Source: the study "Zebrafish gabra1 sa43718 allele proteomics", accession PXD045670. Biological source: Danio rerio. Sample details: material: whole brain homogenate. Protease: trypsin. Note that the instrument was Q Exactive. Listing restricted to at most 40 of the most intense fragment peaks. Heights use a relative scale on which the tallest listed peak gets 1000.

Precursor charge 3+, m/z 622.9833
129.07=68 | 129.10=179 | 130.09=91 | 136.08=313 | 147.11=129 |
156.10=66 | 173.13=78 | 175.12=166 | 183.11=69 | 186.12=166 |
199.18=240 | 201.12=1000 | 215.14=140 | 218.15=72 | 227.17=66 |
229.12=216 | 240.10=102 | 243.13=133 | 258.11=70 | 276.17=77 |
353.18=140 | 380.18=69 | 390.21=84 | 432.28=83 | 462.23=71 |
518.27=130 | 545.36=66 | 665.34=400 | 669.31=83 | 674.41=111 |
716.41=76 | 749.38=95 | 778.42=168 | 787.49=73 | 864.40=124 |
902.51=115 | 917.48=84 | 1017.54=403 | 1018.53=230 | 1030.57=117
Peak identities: 175.12 y1 +R, 390.21 y3 +SQ, 518.27 y4 +Q, 665.34 y5 +F, 778.42 y6 +L, 258.11 b2 +EQ, 240.10 b2-H2O, 353.18 b3-H2O, 136.08 imm. Y
Top hit: EQLIEAYNQLFQSQR
Probability: 90%
Not ruled out: none
Chemical formula: C82H127N23O27
Intensity explained: 26%
Backbone bonds with an ion: 6 of 14
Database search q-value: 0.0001
Observed mass: 1865.928 Da
Order not shown by the fragments: E1-Q2, L3-Q9, S13-Q14
Another precursor seems to contribute: DIDDLELTLAK, 2+, precursor 623.33. Ions: 147.11 y1, 218.15 y2, 229.12 b2, 432.28 y4, 545.36 y5, 674.41 y6, 787.49 y7, 902.51 y8, 1017.54 y9